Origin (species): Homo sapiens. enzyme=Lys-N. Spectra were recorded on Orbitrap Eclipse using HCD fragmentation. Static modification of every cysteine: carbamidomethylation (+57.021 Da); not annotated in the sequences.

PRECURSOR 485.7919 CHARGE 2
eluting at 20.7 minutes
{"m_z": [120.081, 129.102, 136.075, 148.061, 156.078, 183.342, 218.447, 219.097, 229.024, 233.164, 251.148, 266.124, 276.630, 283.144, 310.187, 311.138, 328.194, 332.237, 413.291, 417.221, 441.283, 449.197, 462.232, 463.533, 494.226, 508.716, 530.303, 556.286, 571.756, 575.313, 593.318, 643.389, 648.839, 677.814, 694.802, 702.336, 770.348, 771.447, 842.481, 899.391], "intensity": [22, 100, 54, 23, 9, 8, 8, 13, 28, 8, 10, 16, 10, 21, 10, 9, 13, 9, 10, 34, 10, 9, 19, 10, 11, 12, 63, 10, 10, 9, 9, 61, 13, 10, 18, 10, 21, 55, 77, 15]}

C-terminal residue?
G, glycine.

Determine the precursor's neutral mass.
969.569 Da, where the mass equals 2 times (m/z − 1.00728).

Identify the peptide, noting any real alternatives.
KAQILAGGRG
Conf.: near certain, 99%

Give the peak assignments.
417.221: y5, 530.303: y6, 643.389: y7, 771.447: y8, 842.481: y9, 328.194: b3, 441.283: b4, 310.187: b3-H2O

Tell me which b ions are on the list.
b3 and b4.

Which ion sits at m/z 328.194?
The m/z 328.194 peak is b3, meaning the first 3 residues (KAQ), charge 1+.

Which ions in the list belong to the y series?
y5, y6, y7, y8 and y9.